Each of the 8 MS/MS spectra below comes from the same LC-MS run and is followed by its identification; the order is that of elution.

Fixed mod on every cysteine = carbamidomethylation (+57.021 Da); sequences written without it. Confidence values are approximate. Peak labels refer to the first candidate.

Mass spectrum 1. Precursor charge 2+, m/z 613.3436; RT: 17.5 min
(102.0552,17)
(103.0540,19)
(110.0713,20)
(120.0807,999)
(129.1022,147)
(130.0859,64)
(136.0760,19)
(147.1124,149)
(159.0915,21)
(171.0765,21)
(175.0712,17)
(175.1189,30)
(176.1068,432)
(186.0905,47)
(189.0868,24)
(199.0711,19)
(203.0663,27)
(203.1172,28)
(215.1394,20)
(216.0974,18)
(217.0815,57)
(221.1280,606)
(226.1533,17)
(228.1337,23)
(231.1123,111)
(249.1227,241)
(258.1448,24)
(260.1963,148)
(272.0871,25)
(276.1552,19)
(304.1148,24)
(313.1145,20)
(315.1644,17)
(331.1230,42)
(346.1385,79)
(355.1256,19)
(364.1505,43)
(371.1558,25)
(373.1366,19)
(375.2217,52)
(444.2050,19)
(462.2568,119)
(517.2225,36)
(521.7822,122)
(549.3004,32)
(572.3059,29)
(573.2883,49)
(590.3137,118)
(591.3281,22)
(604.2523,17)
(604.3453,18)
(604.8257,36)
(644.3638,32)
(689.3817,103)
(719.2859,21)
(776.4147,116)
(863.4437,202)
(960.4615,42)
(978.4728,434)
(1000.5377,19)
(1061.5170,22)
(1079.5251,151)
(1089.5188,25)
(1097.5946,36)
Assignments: imm. E = 102.0552 | y1-H2O = 129.1022 | y1-NH3 = 130.0859 | y1 = 147.1124 | b2 = 226.1533 | y2-H2O = 258.1448 | y2 = 276.1552 | y10 2+ = 549.3004 | p-H2O 2+ = 604.3453 | p-NH3 2+ = 604.8257 | y6 = 644.3638 | y9 = 1000.5377 | y10 = 1097.5946
Plausible peptides: {"KPENLPSALEK": 0.90}
Probably mixed in: FTDSSVQSDIK (2+), giving b2 = 249.1227 | y2 = 260.1963 | b3 = 364.1505 | y4 = 462.2568 | y5 = 590.3137 | y6 = 689.3817 | y7 = 776.4147 | y9 = 978.4728 | y10 = 1079.5251

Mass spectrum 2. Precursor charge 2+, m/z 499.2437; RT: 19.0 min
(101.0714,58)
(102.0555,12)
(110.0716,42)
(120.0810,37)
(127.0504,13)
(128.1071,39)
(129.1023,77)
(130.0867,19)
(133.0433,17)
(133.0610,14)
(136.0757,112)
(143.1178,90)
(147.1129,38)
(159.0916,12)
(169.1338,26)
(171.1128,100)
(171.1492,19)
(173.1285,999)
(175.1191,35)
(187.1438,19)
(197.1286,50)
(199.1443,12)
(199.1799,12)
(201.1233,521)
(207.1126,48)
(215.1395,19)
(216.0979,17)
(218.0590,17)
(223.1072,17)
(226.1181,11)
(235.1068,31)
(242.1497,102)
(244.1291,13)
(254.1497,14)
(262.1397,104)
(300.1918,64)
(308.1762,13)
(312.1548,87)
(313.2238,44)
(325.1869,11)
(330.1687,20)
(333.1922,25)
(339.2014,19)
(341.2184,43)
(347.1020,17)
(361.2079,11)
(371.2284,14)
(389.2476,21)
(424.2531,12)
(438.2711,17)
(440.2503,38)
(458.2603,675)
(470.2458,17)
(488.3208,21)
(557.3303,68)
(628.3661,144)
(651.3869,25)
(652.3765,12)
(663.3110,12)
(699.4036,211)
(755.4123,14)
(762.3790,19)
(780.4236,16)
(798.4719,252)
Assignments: imm. E = 102.0555 | a1 = 133.0433 | imm. Y = 136.0757 | y1 = 175.1191 | b2 = 218.0590 | b3 = 347.1020 | y3 = 389.2476 | y4 = 488.3208 | y5 = 651.3869 | y6 = 780.4236
Plausible peptides: {"CGEYVTLR": 0.90}
Probably mixed in: TVVAAVPVDK (2+), giving y1 = 147.1129 | b2 = 201.1233 | y2 = 262.1397 | b3 = 300.1918 | y3 = 361.2079 | b4 = 371.2284 | y4 = 458.2603 | y5 = 557.3303 | y6 = 628.3661 | y7 = 699.4036 | y8 = 798.4719

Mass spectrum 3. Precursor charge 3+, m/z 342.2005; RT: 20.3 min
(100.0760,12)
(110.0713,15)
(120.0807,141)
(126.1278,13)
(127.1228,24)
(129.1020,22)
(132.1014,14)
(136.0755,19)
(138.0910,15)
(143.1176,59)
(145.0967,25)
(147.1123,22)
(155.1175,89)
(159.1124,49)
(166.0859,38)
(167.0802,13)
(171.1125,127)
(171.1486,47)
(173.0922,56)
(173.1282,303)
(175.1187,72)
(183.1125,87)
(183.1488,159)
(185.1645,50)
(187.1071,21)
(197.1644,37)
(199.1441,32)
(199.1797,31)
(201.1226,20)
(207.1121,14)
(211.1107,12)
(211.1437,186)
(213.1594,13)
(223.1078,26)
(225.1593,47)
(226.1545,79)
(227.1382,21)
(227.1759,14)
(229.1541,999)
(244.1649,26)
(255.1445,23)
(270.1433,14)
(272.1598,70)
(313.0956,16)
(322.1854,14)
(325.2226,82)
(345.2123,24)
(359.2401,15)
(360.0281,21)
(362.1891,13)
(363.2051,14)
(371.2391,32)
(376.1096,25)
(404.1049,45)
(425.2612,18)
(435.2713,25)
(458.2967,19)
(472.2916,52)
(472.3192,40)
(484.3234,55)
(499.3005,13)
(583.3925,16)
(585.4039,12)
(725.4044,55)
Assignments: imm. H = 110.0713 | a2 = 159.1124 | y1 = 175.1187 | b2 = 187.1071 | y6 2+ = 363.2051 | y3 = 425.2612 | y6 = 725.4044
Plausible peptides: {"VSISNVHIR": 0.90}

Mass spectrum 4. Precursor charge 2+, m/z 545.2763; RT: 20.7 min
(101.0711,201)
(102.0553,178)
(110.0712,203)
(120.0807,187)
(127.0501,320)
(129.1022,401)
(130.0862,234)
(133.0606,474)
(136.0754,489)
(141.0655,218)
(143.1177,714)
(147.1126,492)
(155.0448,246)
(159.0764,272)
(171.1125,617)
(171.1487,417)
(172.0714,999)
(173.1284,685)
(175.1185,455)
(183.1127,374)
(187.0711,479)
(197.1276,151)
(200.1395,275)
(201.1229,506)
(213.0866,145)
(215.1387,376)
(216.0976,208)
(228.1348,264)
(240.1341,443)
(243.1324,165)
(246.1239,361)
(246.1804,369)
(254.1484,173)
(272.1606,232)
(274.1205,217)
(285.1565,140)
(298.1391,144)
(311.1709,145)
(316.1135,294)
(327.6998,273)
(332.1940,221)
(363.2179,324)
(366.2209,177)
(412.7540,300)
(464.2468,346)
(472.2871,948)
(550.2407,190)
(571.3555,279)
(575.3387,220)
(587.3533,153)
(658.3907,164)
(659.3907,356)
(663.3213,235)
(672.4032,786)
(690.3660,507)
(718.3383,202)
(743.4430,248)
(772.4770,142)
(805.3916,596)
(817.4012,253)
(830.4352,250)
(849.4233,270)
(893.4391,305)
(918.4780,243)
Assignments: imm. E = 102.0553 | y1-H2O = 129.1022 | y1-NH3 = 130.0862 | y1 = 147.1126 | b2-NH3 = 155.0448 | b2 = 172.0714 | y2 = 246.1804 | b3 = 285.1565 | y5 = 575.3387 | y6 = 690.3660 | y7 = 805.3916 | y8 = 918.4780
Plausible peptides: {"GNLDDSLEVK": 0.99}

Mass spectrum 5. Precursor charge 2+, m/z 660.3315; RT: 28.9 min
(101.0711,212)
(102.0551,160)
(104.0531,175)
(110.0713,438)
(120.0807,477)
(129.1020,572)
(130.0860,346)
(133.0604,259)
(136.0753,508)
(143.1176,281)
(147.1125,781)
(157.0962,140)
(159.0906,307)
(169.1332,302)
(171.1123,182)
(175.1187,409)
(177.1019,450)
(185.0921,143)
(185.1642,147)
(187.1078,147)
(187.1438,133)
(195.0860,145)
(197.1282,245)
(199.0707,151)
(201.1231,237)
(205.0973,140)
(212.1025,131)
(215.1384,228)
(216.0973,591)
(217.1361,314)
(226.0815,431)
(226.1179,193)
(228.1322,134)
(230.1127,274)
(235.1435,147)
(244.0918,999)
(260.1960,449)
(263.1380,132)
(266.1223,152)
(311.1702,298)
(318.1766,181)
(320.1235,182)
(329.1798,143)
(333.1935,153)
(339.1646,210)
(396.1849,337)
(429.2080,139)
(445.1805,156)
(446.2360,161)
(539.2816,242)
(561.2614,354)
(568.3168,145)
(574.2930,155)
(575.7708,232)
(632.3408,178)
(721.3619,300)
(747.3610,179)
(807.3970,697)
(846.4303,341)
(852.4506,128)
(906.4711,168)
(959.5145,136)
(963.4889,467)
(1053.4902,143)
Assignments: imm. Q = 101.0711 | a1 = 102.0551 | imm. F = 120.0807 | y1-H2O = 129.1020 | y1-NH3 = 130.0860 | y1 = 147.1125 | y2-NH3 = 187.1078 | a2 = 216.0973 | b2-H2O = 226.0815 | b2 = 244.0918 | y3 = 318.1766 | a3 = 329.1798 | b3-H2O = 339.1646 | b4-H2O = 396.1849 | y4-NH3 = 429.2080 | y4 = 446.2360 | y5 = 561.2614 | y7 = 807.3970 | y8 = 906.4711 | y9 = 963.4889
Plausible peptides: {"ENIGVFVDQNGK": 0.99}

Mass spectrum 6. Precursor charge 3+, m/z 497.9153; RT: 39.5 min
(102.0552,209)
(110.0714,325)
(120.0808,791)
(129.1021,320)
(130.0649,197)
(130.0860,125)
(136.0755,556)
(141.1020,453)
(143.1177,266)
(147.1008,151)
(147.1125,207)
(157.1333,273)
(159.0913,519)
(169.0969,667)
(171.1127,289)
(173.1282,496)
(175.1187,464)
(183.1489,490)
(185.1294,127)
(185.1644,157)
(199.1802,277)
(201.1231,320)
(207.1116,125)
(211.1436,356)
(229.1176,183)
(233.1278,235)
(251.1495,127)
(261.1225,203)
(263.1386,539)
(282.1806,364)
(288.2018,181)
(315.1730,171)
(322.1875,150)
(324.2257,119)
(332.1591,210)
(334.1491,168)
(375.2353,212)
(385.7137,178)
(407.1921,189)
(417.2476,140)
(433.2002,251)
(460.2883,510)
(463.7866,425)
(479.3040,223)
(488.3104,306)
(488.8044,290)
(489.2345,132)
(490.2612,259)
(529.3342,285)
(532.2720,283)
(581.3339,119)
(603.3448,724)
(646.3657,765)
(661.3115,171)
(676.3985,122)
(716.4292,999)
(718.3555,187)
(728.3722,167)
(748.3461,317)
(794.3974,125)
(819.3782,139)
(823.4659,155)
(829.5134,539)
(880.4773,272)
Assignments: imm. E = 102.0552 | imm. Y = 136.0755 | y1 = 175.1187 | a2 = 201.1231 | b2 = 229.1176 | y2 = 288.2018 | y3 = 417.2476 | y4 = 532.2720 | y5 = 661.3115 | y6 = 748.3461 | y7 = 819.3782
Plausible peptides: {"IDIPYAASEDELR": 0.90}

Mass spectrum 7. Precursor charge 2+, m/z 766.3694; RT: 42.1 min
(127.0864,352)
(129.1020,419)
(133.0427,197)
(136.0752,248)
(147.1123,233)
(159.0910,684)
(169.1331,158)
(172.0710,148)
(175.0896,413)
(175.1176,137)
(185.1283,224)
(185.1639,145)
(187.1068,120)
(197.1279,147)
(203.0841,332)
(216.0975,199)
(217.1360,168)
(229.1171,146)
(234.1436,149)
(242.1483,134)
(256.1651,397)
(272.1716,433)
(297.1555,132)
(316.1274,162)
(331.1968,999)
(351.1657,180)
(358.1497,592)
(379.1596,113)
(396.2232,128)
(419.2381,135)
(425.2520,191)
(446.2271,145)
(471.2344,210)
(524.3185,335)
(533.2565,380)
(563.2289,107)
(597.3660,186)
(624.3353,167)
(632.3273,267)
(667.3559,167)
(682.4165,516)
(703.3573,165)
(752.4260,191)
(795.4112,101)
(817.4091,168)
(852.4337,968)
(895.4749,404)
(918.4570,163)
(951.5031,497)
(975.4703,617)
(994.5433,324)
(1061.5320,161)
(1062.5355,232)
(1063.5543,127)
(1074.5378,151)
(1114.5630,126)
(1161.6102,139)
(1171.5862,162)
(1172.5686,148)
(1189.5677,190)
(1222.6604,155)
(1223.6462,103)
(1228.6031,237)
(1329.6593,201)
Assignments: imm. Y = 136.0752 | a2 = 175.0896 | y1 = 175.1176 | b2 = 203.0841 | int. TGG = 216.0975 | y2 = 272.1716 | int. TGGY = 379.1596 | y3 = 419.2381 | b6-H2O = 563.2289 | y5 = 667.3559 | y6 = 795.4112 | y7 = 852.4337 | y8 = 951.5031 | y9 = 1114.5630 | y10 = 1171.5862 | y11 = 1228.6031 | y12 = 1329.6593
Plausible peptides: {"AMTGGYVGQTFFPR": 0.99}

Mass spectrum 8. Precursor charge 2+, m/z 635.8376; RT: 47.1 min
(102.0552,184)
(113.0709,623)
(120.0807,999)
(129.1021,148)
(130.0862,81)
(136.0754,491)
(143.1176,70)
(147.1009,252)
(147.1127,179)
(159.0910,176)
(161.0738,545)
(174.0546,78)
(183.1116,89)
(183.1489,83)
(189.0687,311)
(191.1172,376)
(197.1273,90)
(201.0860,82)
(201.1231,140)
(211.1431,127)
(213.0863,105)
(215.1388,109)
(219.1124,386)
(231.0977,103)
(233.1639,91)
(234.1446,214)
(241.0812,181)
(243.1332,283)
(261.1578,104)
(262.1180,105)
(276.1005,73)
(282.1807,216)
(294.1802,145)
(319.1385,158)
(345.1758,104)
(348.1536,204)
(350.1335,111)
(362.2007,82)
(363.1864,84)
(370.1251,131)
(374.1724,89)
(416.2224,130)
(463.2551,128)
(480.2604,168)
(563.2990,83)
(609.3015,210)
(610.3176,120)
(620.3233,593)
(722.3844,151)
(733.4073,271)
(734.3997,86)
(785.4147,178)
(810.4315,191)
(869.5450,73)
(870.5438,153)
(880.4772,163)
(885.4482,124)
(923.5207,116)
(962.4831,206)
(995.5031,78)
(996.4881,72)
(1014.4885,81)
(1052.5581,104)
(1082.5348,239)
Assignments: imm. E = 102.0552 | imm. F = 120.0807 | y1-H2O = 129.1021 | y1-NH3 = 130.0862 | y1 = 147.1127 | a2 = 191.1172 | b2 = 219.1124 | y2 = 261.1578 | y3-NH3 = 345.1758 | b3 = 348.1536 | y3 = 362.2007 | y4 = 463.2551 | y5 = 610.3176 | y7 = 810.4315 | y8 = 923.5207 | y9 = 1052.5581
Plausible peptides: {"FAELSLFTTNK": 0.99}
Probably mixed in: GMSDFLGSLESK (2+), giving b2 = 189.0687 | y2 = 234.1446 | b3 = 276.1005 | y3 = 363.1864 | y5 = 563.2990 | y6 = 620.3233 | y7 = 733.4073 | y8 = 880.4772 | y9 = 995.5031 | y10 = 1082.5348

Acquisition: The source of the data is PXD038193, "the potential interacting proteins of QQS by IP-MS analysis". Sample species: Arabidopsis thaliana. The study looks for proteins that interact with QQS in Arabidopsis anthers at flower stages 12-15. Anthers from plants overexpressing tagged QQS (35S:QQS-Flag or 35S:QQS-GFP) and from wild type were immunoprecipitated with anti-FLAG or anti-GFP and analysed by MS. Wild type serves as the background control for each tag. Conditions of this sample: material: anthers; time: flower stage 12-15; genotype: QQS overexpression (35S:QQS-GFP); extract: anti-GFP immunoprecipitation. Peptides were produced with trypsin as the protease. Acquisition: HCD on LTQ.